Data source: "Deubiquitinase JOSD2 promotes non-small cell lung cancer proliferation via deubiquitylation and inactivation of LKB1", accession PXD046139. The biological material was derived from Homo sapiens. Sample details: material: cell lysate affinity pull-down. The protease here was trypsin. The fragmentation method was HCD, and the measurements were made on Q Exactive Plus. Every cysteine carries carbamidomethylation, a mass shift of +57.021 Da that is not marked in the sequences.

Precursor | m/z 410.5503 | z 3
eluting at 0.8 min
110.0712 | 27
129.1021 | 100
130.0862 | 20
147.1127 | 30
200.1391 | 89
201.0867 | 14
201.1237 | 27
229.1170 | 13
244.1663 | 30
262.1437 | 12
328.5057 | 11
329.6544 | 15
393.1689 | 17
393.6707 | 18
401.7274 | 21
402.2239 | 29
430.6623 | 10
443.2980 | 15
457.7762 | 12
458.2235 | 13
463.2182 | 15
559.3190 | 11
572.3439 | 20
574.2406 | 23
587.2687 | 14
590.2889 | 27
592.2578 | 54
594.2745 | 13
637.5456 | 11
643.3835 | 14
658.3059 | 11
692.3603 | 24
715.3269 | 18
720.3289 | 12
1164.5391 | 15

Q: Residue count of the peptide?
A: Residues: 11.

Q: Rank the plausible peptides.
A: KAEEEAEAKPK
Assignment confidence: 0.99

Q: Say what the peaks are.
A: 147.1127 = y1, 244.1663 = y2, 443.2980 = y4, 572.3439 = y5, 643.3835 = y6, 200.1391 = b2, 458.2235 = b4, 587.2687 = b5, 658.3059 = b6, 329.6544 = b6^2, 129.1021 = y1-18, 130.0862 = y1-17